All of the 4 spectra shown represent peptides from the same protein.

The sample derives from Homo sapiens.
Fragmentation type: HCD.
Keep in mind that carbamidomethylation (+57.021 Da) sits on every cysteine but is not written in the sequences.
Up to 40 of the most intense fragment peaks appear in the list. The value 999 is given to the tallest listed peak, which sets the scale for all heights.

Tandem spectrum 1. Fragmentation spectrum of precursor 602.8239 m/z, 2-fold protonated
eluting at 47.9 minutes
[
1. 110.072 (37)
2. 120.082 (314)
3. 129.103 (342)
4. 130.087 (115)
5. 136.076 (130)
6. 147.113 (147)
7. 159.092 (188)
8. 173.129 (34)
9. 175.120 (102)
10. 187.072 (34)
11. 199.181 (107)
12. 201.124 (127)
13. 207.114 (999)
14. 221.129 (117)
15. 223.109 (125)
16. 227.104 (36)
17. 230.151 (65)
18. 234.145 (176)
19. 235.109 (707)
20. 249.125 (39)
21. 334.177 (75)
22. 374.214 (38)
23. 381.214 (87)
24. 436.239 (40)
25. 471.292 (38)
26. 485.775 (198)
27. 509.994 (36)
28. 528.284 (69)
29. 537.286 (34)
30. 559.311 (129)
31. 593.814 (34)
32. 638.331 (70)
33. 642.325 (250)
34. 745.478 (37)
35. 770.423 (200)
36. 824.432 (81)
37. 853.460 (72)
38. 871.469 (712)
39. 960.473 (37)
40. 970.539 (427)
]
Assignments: y1 = 147.11 | y2 = 234.15 | y3 = 381.21 | y4 = 528.28 | y5 = 642.33 | y6 = 770.42 | y7 = 871.47 | y7^2 = 436.24 | y8 = 970.54 | y8^2 = 485.78 | y9^2 = 559.31 | b2 = 235.11 | b3 = 334.18 | b7 = 824.43 | y1-H2O = 129.10 | y1-NH3 = 130.09 | y7-H2O = 853.46 | a2 = 207.11 | prec-H2O^2 = 593.81 | int VT-CO = 173.13 | int VT = 201.12 | int TK = 230.15 | int KNFF = 537.29 | Imm-F = 120.08
Sequences that fit:
- SFVTKNFFSK (99%)

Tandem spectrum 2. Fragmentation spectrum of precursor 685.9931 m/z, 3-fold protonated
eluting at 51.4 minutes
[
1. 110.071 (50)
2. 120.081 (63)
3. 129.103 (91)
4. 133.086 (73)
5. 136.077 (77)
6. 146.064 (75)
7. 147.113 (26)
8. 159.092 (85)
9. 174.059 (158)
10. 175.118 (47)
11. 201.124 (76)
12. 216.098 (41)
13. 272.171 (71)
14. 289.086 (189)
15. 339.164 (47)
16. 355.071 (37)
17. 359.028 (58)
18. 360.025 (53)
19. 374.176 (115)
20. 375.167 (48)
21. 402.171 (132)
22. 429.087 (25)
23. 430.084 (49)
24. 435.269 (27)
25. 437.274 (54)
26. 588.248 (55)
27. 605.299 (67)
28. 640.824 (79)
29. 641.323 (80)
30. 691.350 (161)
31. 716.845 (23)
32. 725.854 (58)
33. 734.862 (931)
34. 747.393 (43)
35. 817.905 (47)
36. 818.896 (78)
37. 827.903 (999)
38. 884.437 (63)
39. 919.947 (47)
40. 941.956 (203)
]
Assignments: y1 = 175.12 | y2 = 272.17 | y10^2 = 605.30 | y11^2 = 640.82 | y12^2 = 691.35 | y13^2 = 734.86 | y14^2 = 827.90 | y15^2 = 884.44 | y16^2 = 941.96 | b1 = 174.06 | b2 = 289.09 | b3 = 402.17 | b4 = 588.25 | y13-H2O^2 = 725.85 | y14-H2O^2 = 818.90 | a1 = 146.06 | a3 = 374.18 | int SQ = 216.10 | int WST = 375.17 | Imm-Y = 136.08 | Imm-W = 159.09 | y11^2 13C = 641.32
Sequences that fit:
- [Acetyl]-MDLWSTATYTSSQNRPR (99%)

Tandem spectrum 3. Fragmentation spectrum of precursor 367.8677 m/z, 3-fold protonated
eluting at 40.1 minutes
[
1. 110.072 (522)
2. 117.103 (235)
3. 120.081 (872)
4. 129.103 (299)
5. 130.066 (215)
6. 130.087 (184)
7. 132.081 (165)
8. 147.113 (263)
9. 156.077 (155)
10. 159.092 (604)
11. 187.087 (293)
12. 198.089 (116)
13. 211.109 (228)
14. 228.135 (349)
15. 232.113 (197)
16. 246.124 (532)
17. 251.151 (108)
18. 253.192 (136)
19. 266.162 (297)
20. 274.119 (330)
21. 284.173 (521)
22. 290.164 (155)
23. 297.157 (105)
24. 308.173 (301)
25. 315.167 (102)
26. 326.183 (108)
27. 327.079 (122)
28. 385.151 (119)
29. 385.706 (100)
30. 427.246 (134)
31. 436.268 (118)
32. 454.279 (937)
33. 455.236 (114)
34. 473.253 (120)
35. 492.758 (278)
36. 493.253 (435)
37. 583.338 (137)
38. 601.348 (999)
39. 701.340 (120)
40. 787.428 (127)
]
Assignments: y1 = 147.11 | y2 = 284.17 | y4 = 454.28 | y5 = 601.35 | y6 = 787.43 | b2 = 228.14 | b3 = 315.17 | y1-H2O = 129.10 | y1-NH3 = 130.09 | y2-H2O = 266.16 | y4-H2O = 436.27 | y6-NH3^2 = 385.71 | y8-H2O^2 = 492.76 | y8-NH3^2 = 493.25 | b2-NH3 = 211.11 | b3-H2O = 297.16 | int SW-CO = 246.12 | int LH = 251.15 | int SW = 274.12 | int GLH = 308.17 | Imm-H = 110.07 | Imm-F = 120.08 | Imm-W = 159.09
Sequences that fit:
- VQSWFGLHK (99%)

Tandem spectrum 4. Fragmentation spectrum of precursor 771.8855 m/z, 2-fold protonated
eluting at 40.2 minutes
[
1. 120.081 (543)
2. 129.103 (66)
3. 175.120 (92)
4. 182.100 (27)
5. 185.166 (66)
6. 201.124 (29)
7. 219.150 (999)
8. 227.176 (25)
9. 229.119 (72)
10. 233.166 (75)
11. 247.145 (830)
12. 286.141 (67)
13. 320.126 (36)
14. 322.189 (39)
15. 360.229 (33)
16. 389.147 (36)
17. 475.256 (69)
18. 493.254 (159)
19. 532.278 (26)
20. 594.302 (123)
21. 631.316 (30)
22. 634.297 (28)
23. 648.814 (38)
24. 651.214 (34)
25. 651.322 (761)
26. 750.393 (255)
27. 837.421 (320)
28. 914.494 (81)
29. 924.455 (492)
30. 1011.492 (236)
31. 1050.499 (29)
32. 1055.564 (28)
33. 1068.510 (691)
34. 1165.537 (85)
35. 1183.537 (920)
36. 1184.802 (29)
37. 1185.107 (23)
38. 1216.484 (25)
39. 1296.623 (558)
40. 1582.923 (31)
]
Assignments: y1 = 175.12 | y2 = 322.19 | y4 = 493.25 | y5 = 594.30 | y6 = 651.32 | y7 = 750.39 | y8 = 837.42 | y9 = 924.46 | y10 = 1011.49 | y11 = 1068.51 | y12 = 1183.54 | y13 = 1296.62 | y13^2 = 648.81 | b2 = 247.15 | b3 = 360.23 | b4 = 475.26 | b5 = 532.28 | y6-NH3 = 634.30 | y12-H2O = 1165.54 | a2 = 219.15 | int ID-CO = 201.12 | int ID = 229.12 | int IDG = 286.14 | Imm-F = 120.08
Sequences that fit:
- FVIDGSSSVGTGNFR (99%)

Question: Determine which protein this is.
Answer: Vitrin (VIT, Q6UXI7).

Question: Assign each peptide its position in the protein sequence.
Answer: MDLWSTATYTSSQNRPR (226-242), SFVTKNFFSK (377-386), VQSWFGLHK (461-469), FVIDGSSSVGTGNFR (498-512).

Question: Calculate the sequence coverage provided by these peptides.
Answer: 8% of the sequence (51 out of 678 residues).